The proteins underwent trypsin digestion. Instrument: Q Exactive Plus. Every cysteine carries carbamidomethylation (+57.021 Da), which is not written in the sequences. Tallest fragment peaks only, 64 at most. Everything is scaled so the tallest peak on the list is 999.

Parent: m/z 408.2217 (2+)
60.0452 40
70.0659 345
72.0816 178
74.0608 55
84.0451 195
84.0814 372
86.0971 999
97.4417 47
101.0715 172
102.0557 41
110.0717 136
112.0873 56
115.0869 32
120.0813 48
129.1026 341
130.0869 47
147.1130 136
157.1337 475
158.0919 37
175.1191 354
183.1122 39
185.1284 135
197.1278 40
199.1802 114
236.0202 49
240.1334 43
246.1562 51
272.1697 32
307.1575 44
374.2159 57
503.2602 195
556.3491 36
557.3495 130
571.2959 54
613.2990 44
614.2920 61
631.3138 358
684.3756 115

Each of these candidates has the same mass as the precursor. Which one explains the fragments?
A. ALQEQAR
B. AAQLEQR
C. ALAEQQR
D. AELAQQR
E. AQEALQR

A, namely ALQEQAR. Matched fragment ions of the b and y series: 6 for A, 1 for B, 3 for C, 1 for D and 1 for E.

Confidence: very high, 99%
Peaks accounted for: {"84.0451": "imm. E-H2O", "86.0971": "imm. L/I", "101.0715": "imm. Q", "102.0557": "imm. E", "112.0873": "imm. R-NH3", "157.1337": "a2", "158.0919": "y1-NH3", "175.1191": "y1", "185.1284": "b2", "246.1562": "y2", "307.1575": "y5-H2O^2", "374.2159": "y3", "503.2602": "y4", "613.2990": "y5-H2O", "614.2920": "y5-NH3", "631.3138": "y5"}